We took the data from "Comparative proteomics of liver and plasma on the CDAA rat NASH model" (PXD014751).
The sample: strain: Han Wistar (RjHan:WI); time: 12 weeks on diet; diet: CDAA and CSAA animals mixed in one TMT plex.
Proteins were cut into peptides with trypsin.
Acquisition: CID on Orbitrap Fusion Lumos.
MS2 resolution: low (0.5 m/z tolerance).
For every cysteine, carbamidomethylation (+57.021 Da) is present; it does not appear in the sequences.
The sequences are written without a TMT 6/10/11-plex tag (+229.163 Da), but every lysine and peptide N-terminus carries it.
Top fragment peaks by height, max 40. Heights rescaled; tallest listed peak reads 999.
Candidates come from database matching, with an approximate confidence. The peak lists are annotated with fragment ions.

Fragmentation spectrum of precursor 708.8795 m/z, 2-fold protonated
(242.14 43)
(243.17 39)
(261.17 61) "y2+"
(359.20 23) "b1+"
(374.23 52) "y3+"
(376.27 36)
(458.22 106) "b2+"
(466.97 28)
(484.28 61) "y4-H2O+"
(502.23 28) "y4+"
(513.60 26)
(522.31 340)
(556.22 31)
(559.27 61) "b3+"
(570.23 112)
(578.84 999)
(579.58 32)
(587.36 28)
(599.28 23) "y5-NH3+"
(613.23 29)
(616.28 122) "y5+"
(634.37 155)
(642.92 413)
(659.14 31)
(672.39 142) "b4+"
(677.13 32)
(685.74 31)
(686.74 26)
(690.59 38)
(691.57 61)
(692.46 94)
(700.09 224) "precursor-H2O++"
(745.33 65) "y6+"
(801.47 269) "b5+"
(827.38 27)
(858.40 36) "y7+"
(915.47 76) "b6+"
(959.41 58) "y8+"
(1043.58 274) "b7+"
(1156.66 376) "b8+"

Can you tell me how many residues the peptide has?
10 amino acid residues.

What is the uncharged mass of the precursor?
Take the m/z, subtract 1.00728, multiply what remains by 2, and you get 1415.744 Da.

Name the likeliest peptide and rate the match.
EVTLENQLQN 99%

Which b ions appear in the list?
b1, b2, b3, b4, b5, b6, b7 and b8.

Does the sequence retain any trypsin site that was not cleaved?
The peptide contains none.

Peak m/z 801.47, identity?
Peak m/z 801.47 -> b5+: the first 5 residues (EVTLE), charge 1+.

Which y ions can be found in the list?
y2, y3, y4, y5, y6, y7 and y8.